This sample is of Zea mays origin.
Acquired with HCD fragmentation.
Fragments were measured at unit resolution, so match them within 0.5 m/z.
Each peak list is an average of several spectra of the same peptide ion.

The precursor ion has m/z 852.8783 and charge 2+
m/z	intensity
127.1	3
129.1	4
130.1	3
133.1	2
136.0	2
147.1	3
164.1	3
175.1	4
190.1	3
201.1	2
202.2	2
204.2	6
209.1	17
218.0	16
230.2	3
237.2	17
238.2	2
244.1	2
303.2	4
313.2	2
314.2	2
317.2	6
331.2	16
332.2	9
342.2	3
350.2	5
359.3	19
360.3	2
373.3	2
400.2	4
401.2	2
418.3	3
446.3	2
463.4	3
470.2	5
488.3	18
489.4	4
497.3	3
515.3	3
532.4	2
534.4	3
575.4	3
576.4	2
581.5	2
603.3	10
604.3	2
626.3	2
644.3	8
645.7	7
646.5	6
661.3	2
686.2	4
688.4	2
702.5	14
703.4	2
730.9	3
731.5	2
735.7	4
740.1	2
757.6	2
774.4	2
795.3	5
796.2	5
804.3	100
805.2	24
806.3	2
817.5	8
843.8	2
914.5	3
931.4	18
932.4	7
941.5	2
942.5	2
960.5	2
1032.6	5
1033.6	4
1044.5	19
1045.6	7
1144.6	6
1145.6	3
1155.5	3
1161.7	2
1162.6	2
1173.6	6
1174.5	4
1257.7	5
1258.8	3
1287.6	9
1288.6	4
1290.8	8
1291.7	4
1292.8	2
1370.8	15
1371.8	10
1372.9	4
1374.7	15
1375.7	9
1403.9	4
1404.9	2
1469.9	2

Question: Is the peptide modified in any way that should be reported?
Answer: Yes. Reportable: carbamidomethylation on C1.

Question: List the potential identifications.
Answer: C[+57.0215]GLSNELNDVDEPSR
Reliability: 99%

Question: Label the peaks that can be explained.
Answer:
a1	133.1
y1	175.1
a2	190.1
b2	218.0
a3	303.2
b3-H2O	313.2
b3	331.2
y3-NH3	342.2
y3	359.3
y3 13C	360.3
b4-H2O	400.2
b4	418.3
y4-H2O	470.2
y4	488.3
y4 13C	489.4
b5-NH3	515.3
y5	603.3
y5 13C	604.3
b6-NH3	644.3
b6	661.3
y6	702.5
y6 13C	703.4
b7	774.4
y7	817.5
y8-NH3	914.5
y8	931.4
y8 13C	932.4
y9	1044.5
y9 13C	1045.6
y10-H2O	1155.5
y10	1173.6
y10 13C	1174.5
y11	1287.6
y11 13C	1288.6
y12	1374.7
y12 13C	1375.7